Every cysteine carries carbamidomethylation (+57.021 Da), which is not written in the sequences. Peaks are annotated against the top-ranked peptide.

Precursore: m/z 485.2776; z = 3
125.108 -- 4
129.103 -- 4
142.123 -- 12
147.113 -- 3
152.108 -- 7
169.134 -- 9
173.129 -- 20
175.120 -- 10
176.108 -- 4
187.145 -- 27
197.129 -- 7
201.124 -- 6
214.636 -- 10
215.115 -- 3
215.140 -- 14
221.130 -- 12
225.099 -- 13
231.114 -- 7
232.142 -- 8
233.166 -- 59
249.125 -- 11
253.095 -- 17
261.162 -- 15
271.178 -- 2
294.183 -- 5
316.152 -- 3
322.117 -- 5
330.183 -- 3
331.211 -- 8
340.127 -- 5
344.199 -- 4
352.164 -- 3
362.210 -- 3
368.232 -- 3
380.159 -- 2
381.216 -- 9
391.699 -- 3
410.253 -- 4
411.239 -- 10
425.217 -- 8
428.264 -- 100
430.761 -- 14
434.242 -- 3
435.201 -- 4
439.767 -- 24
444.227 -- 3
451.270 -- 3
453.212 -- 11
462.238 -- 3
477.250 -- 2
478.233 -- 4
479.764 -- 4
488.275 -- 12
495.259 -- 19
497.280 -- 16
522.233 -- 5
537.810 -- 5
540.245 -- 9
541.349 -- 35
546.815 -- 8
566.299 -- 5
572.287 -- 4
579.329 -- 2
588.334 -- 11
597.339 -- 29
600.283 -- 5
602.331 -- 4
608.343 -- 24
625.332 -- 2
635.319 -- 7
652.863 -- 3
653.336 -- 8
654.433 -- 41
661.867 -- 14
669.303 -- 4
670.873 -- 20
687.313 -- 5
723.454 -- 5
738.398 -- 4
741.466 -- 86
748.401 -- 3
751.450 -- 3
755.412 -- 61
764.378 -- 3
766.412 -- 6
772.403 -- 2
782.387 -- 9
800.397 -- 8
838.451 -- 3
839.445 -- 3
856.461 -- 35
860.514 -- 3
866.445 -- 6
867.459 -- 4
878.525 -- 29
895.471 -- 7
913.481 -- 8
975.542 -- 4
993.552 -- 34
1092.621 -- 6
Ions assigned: 175.120 y1+, 232.142 y2+, 331.211 y3+, 428.264 y4+, 214.636 y4++, 541.349 y5+, 271.178 y5++, 654.433 y6+, 741.466 y7+, 878.525 y8+, 439.767 y8++, 993.552 y9+, 497.280 y9++, 1092.621 y10+, 546.815 y10++, 597.339 y11++, 670.873 y12++, 261.162 b2+, 362.210 b3+, 800.397 b7+, 913.481 b8+, 215.115 y2-NH3+, 410.253 y4-H2O+, 411.239 y4-NH3+, 723.454 y7-H2O+, 860.514 y8-H2O+, 430.761 y8-H2O++, 975.542 y9-H2O+, 488.275 y9-H2O++, 537.810 y10-H2O++, 588.334 y11-H2O++, 661.867 y12-H2O++, 344.199 b3-H2O+, 782.387 b7-H2O+, 391.699 b7-H2O++, 895.471 b8-H2O+, 233.166 a2+, 772.403 a7+, 169.134 internal PV-CO, 173.129 internal TV-CO, 197.129 internal PV, 201.124 internal TV, 221.130 internal FT-CO, 225.099 internal HS, 231.114 internal FT-H2O, 249.125 internal FT, 253.095 internal DH, 316.152 internal TVD, 322.117 internal DHS-H2O, 340.127 internal DHS, 352.164 internal VDH, 451.270 internal HSLL, 453.212 internal TVDH
Hits: {"IFTVDHSLLPVGR": "high, 99%"}
Intensity explained: 69%
Bonds covered: 12 of 12
Protein: Complement C3 (C3, A0A6J2C6Z1)
Species: Zalophus californianus
Precursor neutral mass: 1452.811 Da
Order not shown by the fragments: none

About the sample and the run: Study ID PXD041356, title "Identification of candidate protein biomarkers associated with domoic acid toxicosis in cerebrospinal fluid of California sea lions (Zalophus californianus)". The sample was obtained from Zalophus californianus. Sample conditions: material: cerebrospinal fluid; setting: stranded animals in rehabilitation, collected post-mortem. Peptides were generated by digestion with trypsin. Instrument: Orbitrap Fusion Lumos.